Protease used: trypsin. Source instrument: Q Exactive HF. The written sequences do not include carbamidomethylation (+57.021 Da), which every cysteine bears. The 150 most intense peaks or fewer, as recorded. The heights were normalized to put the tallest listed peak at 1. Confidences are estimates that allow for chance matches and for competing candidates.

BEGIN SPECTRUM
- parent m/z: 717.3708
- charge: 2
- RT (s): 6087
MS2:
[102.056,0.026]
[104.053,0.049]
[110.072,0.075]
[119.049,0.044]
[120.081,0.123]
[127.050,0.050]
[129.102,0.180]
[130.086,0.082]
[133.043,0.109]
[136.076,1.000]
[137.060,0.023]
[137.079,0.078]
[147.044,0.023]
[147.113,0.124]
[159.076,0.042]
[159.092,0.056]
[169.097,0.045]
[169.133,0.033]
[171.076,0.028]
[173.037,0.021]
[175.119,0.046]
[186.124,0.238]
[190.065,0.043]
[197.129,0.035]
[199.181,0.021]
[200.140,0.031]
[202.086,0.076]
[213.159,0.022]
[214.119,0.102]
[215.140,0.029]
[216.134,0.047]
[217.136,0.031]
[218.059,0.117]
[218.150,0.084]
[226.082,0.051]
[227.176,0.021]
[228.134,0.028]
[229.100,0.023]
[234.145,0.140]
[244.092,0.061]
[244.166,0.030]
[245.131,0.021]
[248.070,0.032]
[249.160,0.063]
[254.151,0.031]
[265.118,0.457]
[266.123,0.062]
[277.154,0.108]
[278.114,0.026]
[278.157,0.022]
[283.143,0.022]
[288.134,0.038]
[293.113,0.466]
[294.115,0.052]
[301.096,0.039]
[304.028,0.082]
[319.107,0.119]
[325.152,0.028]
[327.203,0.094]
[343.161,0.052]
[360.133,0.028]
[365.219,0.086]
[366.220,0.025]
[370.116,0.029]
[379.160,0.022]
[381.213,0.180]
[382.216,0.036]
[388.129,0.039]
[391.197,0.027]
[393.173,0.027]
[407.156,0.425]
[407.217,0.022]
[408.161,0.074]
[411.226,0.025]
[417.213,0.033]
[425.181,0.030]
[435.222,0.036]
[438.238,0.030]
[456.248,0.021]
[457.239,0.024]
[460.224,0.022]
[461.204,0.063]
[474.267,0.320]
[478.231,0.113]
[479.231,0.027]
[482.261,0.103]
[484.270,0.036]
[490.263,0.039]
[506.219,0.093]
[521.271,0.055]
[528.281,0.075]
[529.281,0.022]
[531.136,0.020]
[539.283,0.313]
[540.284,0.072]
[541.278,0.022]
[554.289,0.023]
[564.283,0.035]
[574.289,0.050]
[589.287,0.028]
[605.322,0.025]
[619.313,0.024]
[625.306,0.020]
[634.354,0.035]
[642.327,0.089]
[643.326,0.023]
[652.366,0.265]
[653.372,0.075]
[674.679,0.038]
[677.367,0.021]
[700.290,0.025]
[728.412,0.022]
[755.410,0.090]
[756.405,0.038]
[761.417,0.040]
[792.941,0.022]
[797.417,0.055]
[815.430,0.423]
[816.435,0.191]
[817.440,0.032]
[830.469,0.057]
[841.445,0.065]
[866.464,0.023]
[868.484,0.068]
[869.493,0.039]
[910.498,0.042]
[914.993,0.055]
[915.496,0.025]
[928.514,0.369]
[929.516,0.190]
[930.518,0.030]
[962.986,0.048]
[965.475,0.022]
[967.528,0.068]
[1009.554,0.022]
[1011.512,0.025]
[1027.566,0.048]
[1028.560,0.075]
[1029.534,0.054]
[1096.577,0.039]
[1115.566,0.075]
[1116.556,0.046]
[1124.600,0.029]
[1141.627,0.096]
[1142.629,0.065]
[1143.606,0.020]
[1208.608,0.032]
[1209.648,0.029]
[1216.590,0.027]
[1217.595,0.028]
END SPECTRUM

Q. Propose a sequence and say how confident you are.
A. YENVIYLGTFSK (99%)

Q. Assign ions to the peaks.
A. 102.056 (E immonium), 120.081 (F immonium), 129.102 (y1-H2O), 130.086 (y1-NH3), 136.076 (Y immonium), 137.079 (Y immonium isotope), 147.113 (y1), 159.076 (GT internal), 186.124 (NV-CO internal), 213.159 (VI internal), 214.119 (NV internal), 216.134 (y2-H2O), 226.082 (EN-H2O internal), 234.145 (y2), 244.092 (EN internal), 249.160 (IY-CO internal), 265.118 (a2), 266.123 (a2 isotope), 277.154 (IY internal), 278.157 (IY internal isotope), 293.113 (b2), 294.115 (b2 isotope), 325.152 (ENV-H2O internal), 327.203 (NVI internal), 343.161 (ENV internal), 379.160 (a3), 381.213 (y3), 382.216 (y3 isotope), 407.156 (b3), 408.161 (b3 isotope), 435.222 (YLGT internal), 456.248 (y8-NH3++), 482.261 (y4), 490.263 (NVIY internal), 521.271 (y5-H2O), 539.283 (y5), 540.284 (y5 isotope), 619.313 (b5), 634.354 (y6-H2O), 652.366 (y6), 653.372 (y6 isotope), 797.417 (y7-H2O), 815.430 (y7), 816.435 (y7 isotope), 817.440 (y7 2nd isotope), 910.498 (y8-H2O), 928.514 (y8), 929.516 (y8 isotope), 930.518 (y8 2nd isotope), 1124.600 (y10-NH3), 1141.627 (y10), 1142.629 (y10 isotope)
Likely also present: MPGWCAQLLEHIKDPTTR/3 at m/z 718.36, with 175.119 (y1), 229.100 (b2), 474.267 (y4), 830.469 (y7), 967.528 (y8), 1096.577 (y9)